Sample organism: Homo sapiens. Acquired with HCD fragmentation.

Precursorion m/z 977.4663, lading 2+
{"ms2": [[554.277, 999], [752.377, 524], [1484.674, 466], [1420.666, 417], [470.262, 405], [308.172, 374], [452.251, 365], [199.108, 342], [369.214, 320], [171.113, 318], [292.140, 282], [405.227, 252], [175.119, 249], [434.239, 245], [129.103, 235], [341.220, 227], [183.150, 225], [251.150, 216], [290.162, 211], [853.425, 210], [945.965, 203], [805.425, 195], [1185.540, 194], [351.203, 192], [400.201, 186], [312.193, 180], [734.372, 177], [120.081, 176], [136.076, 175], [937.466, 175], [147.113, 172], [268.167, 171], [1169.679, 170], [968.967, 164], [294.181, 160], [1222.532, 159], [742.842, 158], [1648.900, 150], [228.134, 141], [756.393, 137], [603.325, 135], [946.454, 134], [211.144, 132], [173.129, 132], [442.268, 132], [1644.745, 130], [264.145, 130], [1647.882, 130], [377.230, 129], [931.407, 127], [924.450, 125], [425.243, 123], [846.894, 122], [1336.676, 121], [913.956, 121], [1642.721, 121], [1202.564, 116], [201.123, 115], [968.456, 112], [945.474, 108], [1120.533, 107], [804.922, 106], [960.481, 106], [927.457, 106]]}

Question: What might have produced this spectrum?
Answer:
1. TPIGTPAMNM[Oxidation]ATPTPGHIM	95%

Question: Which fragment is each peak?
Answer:
mz,ion
171.113,a2+
183.150,internal PI-CO
199.108,b2+
211.144,internal PI
251.150,internal HI
268.167,internal PIG
292.140,internal PGH
294.181,b3-H2O+
308.172,internal GHI
312.193,b3+
341.220,a4+
351.203,b4-H2O+
369.214,b4+
400.201,y3+
405.227,internal PGHI
442.268,a5+
452.251,b5-H2O+
470.262,b5+
554.277,y5+
603.325,internal PTPGHI
734.372,y7-H2O+
742.842,y14++
752.377,y7+
853.425,y8+
945.474,p-CH4SO++
968.456,p-H2O++
1185.540,y11+
1202.564,b12+
1420.666,y14-CH4SO+
1484.674,y14+

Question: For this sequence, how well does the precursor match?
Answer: The calculated m/z is 977.4652, so the error is +1.1 ppm.

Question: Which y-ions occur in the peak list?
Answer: y3, y5, y7, y8, y11 and y14.

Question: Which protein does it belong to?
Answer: Splicing factor 3B subunit 1 (SF3B1, O75533), residues 358 to 376.

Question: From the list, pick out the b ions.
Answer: b2, b3, b4, b5 and b12.